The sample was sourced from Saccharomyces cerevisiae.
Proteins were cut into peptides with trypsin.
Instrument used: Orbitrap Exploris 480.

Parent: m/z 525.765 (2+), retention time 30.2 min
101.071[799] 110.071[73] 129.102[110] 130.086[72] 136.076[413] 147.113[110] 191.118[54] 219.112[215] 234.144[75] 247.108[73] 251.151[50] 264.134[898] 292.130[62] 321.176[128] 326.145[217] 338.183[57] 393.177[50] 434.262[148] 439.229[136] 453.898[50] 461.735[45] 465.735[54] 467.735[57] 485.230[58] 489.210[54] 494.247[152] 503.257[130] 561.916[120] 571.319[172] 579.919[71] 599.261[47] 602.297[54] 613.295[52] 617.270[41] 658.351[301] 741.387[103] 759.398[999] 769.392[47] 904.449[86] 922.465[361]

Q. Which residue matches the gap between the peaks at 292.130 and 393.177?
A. Gap of 101.047 observed, consistent with residue mass 101.048 for threonine (T).

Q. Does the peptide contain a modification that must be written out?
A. Modified: yes (carbamidomethylation on the N-terminus).

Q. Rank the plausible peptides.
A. (cam)-AYTSHLSSK
Probability: 85%

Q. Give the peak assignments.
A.
147.113 → y1
234.144 → y2
321.176 → y3
434.262 → y4
571.319 → y5
658.351 → y6
759.398 → y7
922.465 → y8
461.735 → y8²⁺
292.130 → b2
393.177 → b3
617.270 → b5
129.102 → y1-H2O
130.086 → y1-NH3
741.387 → y7-H2O
904.449 → y8-H2O
599.261 → b5-H2O
101.071 → a1
264.134 → a2
251.151 → internal HL
326.145 → internal TSH
338.183 → internal SHL
439.229 → internal TSHL
489.210 → internal YTSH
110.071 → imm H
136.076 → imm Y